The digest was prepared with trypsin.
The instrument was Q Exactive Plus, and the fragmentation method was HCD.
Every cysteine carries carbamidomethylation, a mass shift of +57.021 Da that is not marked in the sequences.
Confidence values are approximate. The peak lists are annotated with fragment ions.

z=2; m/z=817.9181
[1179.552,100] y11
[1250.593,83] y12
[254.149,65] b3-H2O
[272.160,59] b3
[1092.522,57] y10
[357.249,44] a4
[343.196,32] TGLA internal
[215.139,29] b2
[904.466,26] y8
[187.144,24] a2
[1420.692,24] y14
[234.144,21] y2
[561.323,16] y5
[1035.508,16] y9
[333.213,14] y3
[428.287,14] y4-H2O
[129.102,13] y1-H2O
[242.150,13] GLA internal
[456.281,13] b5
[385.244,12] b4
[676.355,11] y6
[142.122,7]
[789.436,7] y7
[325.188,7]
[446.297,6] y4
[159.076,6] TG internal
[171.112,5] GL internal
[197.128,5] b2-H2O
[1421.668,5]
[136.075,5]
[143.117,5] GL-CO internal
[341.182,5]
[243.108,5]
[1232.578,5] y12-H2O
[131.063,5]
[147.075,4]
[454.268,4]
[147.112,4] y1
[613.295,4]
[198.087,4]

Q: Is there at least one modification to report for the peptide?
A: None to report.

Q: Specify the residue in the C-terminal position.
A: Lysine (K)

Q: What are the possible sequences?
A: ITGLASGMDIDDIVSK
Confidence in the match: 99%

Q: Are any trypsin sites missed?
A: No.